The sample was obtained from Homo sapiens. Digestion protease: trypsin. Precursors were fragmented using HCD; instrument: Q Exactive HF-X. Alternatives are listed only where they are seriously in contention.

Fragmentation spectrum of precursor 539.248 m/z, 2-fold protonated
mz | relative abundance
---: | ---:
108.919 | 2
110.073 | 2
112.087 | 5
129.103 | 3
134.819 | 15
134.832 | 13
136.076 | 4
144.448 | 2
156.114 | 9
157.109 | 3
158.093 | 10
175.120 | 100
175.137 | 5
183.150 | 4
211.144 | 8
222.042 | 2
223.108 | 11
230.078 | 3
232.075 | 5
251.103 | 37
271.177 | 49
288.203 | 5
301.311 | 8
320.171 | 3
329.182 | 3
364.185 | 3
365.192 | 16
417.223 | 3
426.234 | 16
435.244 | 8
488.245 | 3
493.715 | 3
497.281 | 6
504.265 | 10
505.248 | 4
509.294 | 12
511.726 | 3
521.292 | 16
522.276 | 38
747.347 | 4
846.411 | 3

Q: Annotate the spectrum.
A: [(175.120, "y1 +R"), (488.245, "y4 +PES"), (747.347, "y6 +C(+57.02)V"), (846.411, "y7 +V"), (232.075, "b2 +AC(+57.02)"), (157.109, "y1-H2O"), (158.093, "y1-NH3"), (112.087, "Imm-R-NH3")]

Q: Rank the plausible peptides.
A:
  AC(+57.02)VC(+57.02)VPESR - good, 95%

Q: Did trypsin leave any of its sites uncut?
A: No site was missed.

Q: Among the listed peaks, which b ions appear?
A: b2.